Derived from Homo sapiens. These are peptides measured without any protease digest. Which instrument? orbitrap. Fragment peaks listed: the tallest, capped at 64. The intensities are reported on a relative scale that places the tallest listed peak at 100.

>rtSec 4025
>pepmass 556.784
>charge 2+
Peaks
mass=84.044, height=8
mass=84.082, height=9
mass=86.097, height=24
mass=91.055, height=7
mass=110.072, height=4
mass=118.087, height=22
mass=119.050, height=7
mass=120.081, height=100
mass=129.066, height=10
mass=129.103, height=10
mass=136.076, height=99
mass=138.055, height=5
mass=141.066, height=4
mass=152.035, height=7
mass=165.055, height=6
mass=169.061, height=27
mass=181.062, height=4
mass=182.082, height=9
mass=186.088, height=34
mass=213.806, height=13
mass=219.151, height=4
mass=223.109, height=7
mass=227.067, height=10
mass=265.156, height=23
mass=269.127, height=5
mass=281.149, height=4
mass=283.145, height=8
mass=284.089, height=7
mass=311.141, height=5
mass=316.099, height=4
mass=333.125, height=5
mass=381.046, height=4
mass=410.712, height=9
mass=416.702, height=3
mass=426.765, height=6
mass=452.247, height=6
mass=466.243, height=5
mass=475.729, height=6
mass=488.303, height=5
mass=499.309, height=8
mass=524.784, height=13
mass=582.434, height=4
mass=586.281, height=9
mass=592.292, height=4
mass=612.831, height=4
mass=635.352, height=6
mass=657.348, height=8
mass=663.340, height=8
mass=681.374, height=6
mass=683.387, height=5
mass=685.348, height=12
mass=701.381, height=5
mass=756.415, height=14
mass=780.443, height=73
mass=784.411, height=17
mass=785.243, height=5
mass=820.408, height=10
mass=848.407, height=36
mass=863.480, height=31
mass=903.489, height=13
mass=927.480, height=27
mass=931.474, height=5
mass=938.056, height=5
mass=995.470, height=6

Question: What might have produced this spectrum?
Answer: GQM(ox)PRVYFV
Est. probability: 0.99

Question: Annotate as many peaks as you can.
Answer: 120.081 is imm F; 136.076 is imm Y; 780.443 is y6; 848.407 is b7; 186.088 is b2; 863.480 is y7-CH4SO; 169.061 is b2-NH3; 927.480 is y7; 265.156 is y2; 118.087 is y1; 784.411 is b7-CH4SO; 524.784 is precursor-CH4SO++; 685.348 is b6; 586.281 is b5; 283.145 is int. YF-CO; 84.044 is imm Q-NH3; 995.470 is b8; 333.125 is b3; 269.127 is b3-CH4SO; 683.387 is y5; 311.141 is int. YF; 316.099 is b3-NH3

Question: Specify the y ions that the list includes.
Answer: y1, y2, y5, y6 and y7.